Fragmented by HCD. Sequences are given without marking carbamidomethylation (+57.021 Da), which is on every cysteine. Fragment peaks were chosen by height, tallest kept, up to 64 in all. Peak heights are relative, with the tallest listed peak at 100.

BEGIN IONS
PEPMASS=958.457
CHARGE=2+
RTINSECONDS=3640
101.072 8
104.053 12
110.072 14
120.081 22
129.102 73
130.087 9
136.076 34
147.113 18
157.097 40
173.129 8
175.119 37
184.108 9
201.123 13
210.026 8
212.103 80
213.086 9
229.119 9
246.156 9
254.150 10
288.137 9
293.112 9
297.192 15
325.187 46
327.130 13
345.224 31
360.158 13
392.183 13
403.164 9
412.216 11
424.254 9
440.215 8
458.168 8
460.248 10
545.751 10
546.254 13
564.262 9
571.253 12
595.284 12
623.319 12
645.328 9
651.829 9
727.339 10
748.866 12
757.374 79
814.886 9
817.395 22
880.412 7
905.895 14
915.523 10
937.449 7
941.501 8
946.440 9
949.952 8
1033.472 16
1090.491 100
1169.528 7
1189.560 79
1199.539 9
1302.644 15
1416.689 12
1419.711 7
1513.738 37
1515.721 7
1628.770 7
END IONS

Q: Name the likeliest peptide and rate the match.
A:
#1 [+43.0058]-IMDPNIVGSEHYDVARG - 0.90

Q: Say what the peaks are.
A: 1090.491 = y10+ | 212.103 = internal PN | 1189.560 = y11+ | 757.374 = y14++ | 129.102 = a1+ | 325.187 = internal PNI | 157.097 = b1+ | 1513.738 = y14+ | 136.076 = imm Y | 817.395 = y7+ | 1033.472 = y9+ | 1302.644 = y12+ | 110.072 = imm H | 327.130 = internal DPN | 546.254 = y10++ isotope | 595.284 = y11++ | 104.053 = imm M | 748.866 = y14-NH3++ | 1416.689 = y13+ | 727.339 = b6+ | 545.751 = y10++ | 213.086 = internal DP | 946.440 = y8+ | 403.164 = b3+ | 651.829 = y12++ | 814.886 = y15++ | 424.254 = internal PNIV | 184.108 = internal PN-CO | 288.137 = b2+ | 458.168 = internal MDPN | 440.215 = internal DPNI | 880.412 = y16++ | 1628.770 = y15+

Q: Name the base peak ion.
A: m/z 1090.491 is y10+: the last 10 residues (GSEHYDVARG), charge 1+.

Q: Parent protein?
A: ATP synthase F(1) complex subunit beta, mitochondrial (ATP5F1B, P06576), residues 407 to 423.

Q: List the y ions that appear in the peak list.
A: y7, y8, y9, y10, y11, y12, y13, y14, y15 and y16.

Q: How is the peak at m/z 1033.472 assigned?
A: m/z 1033.472 corresponds to y9+, i.e. the last 9 residues (SEHYDVARG), charge 1+.